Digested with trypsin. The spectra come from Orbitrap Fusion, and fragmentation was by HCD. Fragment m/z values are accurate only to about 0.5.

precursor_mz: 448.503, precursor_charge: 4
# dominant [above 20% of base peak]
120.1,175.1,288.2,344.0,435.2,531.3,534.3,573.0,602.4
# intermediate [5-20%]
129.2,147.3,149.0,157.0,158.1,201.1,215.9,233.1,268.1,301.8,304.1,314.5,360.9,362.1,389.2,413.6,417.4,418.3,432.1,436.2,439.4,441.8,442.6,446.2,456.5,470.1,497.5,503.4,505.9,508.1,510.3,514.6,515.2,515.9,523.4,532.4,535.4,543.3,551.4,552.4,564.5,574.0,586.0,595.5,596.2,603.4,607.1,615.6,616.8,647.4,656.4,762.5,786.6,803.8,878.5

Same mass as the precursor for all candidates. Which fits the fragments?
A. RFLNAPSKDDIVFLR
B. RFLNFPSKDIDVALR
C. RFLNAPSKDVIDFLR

A, namely RFLNAPSKDDIVFLR. Counting the matched b and y ions gives 19 for A, 8 for B and 16 for C.

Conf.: almost certain, 99%
Peaks accounted for: imm(F) = 120.1, a1 = 129.2, y1 = 175.1, y2 = 288.2, b5(2+) = 301.8, b2 = 304.1, a3 = 389.2, b3 or y3-H2O = 417.4, y3 = 435.2, y3 isotope = 436.2, y7(2+) = 439.4, y8(2+) or a4 = 503.4, b9(2+) = 515.2, b4 = 531.3, b4 isotope = 532.4, y4 = 534.3, y4 isotope = 535.4, b10(2+) = 573.0, y10(2+) = 595.5, b5 = 602.4, b5 isotope = 603.4, y5 = 647.4, y6 = 762.5, b7 = 786.6